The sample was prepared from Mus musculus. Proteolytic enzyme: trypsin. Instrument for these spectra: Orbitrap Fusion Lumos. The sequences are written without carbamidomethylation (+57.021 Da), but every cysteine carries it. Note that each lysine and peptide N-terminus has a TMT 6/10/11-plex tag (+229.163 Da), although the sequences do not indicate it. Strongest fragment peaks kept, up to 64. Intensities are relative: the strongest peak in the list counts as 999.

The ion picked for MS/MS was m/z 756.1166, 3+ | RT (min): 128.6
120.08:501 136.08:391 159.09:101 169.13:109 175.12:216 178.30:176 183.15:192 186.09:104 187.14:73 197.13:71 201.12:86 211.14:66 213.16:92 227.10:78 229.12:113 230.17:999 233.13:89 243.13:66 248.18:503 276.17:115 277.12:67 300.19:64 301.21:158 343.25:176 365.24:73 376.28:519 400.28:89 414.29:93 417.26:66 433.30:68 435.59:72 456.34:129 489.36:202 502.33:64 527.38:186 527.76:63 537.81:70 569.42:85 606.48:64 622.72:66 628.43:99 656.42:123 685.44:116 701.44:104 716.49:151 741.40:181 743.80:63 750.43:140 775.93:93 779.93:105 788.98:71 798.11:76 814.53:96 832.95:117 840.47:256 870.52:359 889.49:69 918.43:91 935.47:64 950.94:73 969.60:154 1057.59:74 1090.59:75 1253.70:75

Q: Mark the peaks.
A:
376.28 y1 +K
489.36 y2 +L
716.49 y4 +NI
301.21 b1 +A
414.29 b2 +L
527.38 b3 +L
656.42 b4 +E
537.81 b7++ +FRD
775.93 b11++
832.95 b12++ +N
889.49 b13++ +I
1057.59 b7-NH3
628.43 a4
750.43 precursor-NH3+++
120.08 immonium F
230.17 intact tag

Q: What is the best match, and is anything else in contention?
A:
  ALLEFRDTIFDNILK (99%)